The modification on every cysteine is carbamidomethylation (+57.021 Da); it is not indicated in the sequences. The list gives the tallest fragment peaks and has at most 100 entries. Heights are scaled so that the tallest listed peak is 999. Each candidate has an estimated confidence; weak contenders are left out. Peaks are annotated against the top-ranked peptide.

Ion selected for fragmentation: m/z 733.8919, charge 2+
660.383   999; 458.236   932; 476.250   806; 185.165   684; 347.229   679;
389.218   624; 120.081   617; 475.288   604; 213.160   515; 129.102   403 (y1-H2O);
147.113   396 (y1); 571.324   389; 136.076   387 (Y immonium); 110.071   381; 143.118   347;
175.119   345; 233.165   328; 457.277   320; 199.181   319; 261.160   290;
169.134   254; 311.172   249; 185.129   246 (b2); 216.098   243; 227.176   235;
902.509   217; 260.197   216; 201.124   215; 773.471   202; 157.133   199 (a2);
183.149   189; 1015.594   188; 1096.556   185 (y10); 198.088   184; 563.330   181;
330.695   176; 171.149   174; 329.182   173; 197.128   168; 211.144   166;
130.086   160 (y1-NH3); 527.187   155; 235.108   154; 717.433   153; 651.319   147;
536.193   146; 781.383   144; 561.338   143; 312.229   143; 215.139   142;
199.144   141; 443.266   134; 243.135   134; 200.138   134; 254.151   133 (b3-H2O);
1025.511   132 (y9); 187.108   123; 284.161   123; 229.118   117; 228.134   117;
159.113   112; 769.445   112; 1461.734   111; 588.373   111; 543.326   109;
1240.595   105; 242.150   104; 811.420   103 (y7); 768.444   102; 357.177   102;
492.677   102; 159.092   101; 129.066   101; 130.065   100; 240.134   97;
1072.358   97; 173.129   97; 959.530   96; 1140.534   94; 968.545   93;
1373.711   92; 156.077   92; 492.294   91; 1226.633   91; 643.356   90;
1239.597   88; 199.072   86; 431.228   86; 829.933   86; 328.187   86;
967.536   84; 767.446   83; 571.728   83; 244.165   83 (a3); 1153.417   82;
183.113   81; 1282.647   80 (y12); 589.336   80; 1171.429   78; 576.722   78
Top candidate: IASVADVYEALTSK
Confidence in the match: likely, 80%
Other contenders: anything else, unlikely, 20%
Observed mass: 1465.769 Da

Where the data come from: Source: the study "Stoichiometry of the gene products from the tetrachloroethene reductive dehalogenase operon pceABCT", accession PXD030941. The sample was obtained from Dehalobacter restrictus. Enzyme: trypsin. Instrument: Orbitrap Exploris 480, HCD.